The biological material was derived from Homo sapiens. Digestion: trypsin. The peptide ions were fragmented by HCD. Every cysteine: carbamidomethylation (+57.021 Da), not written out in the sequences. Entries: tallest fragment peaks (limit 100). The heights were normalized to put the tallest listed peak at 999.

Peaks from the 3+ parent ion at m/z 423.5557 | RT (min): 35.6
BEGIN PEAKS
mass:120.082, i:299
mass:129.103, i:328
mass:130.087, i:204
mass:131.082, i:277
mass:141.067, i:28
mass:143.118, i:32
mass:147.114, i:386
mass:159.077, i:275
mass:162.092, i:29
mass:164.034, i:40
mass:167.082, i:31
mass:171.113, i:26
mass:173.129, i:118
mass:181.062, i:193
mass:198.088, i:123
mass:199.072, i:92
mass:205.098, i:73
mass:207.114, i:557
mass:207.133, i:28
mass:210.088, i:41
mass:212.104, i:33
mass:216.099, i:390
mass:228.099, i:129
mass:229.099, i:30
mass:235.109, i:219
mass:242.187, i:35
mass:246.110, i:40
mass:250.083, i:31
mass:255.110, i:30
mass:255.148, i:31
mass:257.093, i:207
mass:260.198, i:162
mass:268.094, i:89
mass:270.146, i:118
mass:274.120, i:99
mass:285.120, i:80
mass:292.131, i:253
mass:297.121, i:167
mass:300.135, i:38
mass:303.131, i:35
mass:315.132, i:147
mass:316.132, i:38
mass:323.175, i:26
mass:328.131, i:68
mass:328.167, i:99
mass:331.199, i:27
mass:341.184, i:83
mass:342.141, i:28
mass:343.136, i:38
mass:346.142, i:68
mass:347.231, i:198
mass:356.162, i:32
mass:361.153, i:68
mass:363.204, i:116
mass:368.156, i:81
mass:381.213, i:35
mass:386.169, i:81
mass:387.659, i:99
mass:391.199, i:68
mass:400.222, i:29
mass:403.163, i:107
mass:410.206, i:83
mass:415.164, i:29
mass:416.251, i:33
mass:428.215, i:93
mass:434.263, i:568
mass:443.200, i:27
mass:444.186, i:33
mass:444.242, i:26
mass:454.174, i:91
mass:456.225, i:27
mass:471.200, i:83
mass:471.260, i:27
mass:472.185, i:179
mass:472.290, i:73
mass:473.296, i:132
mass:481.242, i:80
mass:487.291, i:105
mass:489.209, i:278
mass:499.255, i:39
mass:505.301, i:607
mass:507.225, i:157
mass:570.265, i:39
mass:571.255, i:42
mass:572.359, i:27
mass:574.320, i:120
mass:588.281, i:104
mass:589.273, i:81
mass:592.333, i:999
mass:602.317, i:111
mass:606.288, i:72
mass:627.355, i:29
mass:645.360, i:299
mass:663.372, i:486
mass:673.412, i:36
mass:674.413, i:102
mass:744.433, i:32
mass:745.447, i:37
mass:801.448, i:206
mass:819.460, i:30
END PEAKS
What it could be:
1. SQSFGVASASSIK	firm, 99%
Mods: none | Calculated mass: 1267.6408 Da | Explained intensity: 68% | Source protein: Smoothelin-like protein 2 (SMTNL2, Q2TAL5) | Location: 342-354 | Residues whose order the peaks leave open: S1-Q2
Ion assignments: {"imm. F": 120.08, "y1-H2O": 129.10, "y1-NH3": 130.09, "internal AS-CO": 131.08, "internal AS-H2O": 141.07, "internal VA-CO": 143.12, "y1": 147.11, "internal AS": 159.08, "internal VA": 171.11, "b2-H2O": 198.09, "b2-NH3": 199.07, "internal FG": 205.10, "internal SF-CO": 207.11, "b2": 216.10, "internal SAS-H2O": 228.10, "internal SAS-H2O iso1": 229.10, "internal SF": 235.11, "y2-H2O": 242.19, "internal SAS": 246.11, "y2": 260.20, "internal SFG-H2O": 274.12, "b3-H2O": 285.12, "internal SFG": 292.13, "b3": 303.13, "y3": 347.23, "internal SFGV": 391.20, "y4-H2O": 416.25, "y4": 434.26, "y5-H2O": 487.29, "b5-H2O": 489.21, "y5": 505.30, "b5": 507.23, "y6-H2O": 574.32, "b6-H2O": 588.28, "y6": 592.33, "b6": 606.29, "y7-H2O": 645.36, "y7": 663.37, "y8-H2O": 744.43, "y9-H2O": 801.45, "y9": 819.46}